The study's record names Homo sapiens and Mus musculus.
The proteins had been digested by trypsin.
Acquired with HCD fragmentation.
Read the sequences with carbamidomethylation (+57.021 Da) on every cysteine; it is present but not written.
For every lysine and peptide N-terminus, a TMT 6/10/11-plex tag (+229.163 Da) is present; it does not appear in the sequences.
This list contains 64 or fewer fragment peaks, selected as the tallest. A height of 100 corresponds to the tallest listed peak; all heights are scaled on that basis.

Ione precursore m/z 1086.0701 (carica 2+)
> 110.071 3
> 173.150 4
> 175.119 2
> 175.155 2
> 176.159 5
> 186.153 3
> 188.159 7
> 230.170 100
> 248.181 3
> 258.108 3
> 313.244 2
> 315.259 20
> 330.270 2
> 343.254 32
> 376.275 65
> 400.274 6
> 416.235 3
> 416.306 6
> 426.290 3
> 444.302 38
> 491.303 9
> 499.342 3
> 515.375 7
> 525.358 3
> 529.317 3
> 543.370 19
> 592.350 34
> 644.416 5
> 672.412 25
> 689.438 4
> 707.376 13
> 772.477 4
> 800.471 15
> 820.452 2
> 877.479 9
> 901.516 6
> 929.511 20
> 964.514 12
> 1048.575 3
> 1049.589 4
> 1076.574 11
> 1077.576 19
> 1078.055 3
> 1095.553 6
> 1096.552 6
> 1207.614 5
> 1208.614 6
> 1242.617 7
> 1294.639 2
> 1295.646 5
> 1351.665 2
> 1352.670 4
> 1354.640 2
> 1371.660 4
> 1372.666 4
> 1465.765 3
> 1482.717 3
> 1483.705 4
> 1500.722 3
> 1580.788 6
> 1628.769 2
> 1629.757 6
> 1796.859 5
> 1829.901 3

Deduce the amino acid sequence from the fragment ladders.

The neutral mass of the precursor (m/z 1086.0701, 2+) is 2170.126 Da.

y ladder, starting at 19.018 for water plus a proton, read from the C-terminus:
y1 376.275: +357.257 = K(+229.16)
y2 491.303: +115.028 = D
y3 592.350: +101.047 = T
y4 707.376: +115.026 = D
y5 820.452: +113.076 = L/I
y6 877.479: +57.027 = G
y7 964.514: +87.035 = S
y8 1095.553: +131.039 = M
y9 1242.617: +147.064 = F
y10 1371.660: +129.043 = E
y12 1628.769: +257.109 = a mass that would fit A + W, or E + Q
MH+ minus the last y ion: 542.36 = a gap, left open

b-ion ladder, read starting at the N-terminus, from a single proton (1.007):
b1 343.254: +342.247 = L/I with the terminal +229.16
b2 444.302: +101.048 = T
b3 543.370: +99.068 = V
b4 672.412: +129.042 = E
b5 800.471: +128.059 = Q
b6 929.511: +129.040 = E
b7 1076.574: +147.063 = F
b8 1207.614: +131.040 = M
b9 1294.639: +87.025 = S
b10 1351.665: +57.026 = G

The matched peptide is LTVEQEFMSGIDTDK, calculated mass 2170.123 Da. Telling L from I takes more than these masses.

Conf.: 0.99
Labelled peaks: intact tag (230.170), int EQ (258.108), a1+ (315.259), b1+ (343.254), y1+ (376.275), a2+ (416.306), b2-H2O+ (426.290), b2+ (444.302), y2+ (491.303), a3+ (515.375), b3-H2O+ (525.358), b3+ (543.370), y3+ (592.350), a4+ (644.416), b4+ (672.412), y4+ (707.376), a5+ (772.477), b5+ (800.471), y5+ (820.452), y6+ (877.479), a6+ (901.516), b6+ (929.511), y7+ (964.514), b7+ (1076.574), y8+ (1095.553), y8+ iso1 (1096.552), b8+ (1207.614), b8+ iso1 (1208.614), y9+ (1242.617), b9+ (1294.639), b10+ (1351.665), y10-NH3+ (1354.640), y10+ (1371.660), y10+ iso1 (1372.666), y12+ (1628.769)